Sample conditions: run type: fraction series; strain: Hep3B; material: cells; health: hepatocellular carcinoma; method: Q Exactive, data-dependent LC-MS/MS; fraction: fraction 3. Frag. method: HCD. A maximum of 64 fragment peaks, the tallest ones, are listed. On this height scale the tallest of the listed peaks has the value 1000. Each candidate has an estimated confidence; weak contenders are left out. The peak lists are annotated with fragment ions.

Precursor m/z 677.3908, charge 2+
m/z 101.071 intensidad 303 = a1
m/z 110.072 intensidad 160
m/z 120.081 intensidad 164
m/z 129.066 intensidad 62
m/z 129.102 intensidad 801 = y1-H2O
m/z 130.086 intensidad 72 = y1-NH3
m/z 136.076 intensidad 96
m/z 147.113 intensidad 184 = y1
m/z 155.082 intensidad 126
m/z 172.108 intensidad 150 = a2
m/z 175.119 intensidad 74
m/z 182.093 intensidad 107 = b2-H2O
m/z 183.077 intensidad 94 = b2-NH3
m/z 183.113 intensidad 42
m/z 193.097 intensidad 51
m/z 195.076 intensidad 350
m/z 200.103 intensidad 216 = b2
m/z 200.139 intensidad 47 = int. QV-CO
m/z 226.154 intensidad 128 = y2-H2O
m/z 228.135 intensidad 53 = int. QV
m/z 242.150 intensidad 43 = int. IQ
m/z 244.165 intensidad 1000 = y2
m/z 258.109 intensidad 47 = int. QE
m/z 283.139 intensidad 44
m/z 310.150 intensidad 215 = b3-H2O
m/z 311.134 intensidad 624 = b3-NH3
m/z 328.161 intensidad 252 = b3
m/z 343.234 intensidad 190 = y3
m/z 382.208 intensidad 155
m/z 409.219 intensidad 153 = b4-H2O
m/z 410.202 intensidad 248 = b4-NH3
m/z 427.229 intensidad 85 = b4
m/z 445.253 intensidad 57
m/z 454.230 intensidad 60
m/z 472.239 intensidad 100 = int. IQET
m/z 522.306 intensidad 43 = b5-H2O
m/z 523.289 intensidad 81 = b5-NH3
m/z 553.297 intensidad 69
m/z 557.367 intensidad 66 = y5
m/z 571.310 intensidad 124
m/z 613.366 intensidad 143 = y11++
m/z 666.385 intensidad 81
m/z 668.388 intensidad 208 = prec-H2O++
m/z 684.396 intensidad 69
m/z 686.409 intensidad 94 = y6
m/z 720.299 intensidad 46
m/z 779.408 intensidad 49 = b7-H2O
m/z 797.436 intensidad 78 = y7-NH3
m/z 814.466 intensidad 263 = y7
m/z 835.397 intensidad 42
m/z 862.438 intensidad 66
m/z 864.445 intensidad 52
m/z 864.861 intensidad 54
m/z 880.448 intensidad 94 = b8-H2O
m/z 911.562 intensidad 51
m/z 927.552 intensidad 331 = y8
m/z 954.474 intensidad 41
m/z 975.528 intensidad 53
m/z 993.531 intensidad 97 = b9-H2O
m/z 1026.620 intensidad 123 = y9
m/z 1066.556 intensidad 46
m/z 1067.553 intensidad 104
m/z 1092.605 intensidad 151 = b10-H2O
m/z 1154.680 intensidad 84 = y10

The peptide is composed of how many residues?
The peptide has 12 residues.

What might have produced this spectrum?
{"QAQVIQETIVPK": "99%"}